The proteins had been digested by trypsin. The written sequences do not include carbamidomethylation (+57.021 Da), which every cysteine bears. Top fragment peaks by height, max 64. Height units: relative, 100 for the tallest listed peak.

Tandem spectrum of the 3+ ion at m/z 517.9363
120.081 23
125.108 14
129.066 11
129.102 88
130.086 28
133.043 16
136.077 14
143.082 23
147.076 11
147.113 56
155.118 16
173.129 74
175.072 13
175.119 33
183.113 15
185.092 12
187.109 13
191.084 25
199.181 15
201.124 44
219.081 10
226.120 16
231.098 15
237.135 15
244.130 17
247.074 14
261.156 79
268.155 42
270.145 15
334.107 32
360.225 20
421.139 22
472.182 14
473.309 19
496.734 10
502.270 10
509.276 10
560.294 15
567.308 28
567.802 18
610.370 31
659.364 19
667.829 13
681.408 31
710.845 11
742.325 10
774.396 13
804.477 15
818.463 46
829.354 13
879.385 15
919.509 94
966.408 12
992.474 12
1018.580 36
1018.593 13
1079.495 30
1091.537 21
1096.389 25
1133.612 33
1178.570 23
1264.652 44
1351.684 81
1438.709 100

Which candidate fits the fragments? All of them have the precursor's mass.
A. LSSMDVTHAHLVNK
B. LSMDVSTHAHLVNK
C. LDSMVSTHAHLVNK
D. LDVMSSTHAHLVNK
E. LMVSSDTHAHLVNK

A, sequence LSSMDVTHAHLVNK.

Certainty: confident, 99%
Peak annotations: y1-18 (129.102), y1-17 (130.086), SS-28 internal (147.076), y1 (147.113), a2 (173.129), SS internal (175.072), b2-18 (183.113), SM-28 internal (191.084), b2 (201.124), SM internal (219.081), y2-17 (244.130), MD internal (247.074), y2 (261.156), b3-18 (270.145), SMD internal (334.107), y3 (360.225), SSMD internal (421.139), y4 (473.309), y10^2 (567.308), y5 (610.370), y12-17^2 (667.829), y6 (681.408), y7 (818.463), y8 (919.509), y9 (1018.580), b10 (1079.495), y10 (1133.612), y11 (1264.652), y12 (1351.684), y13 (1438.709)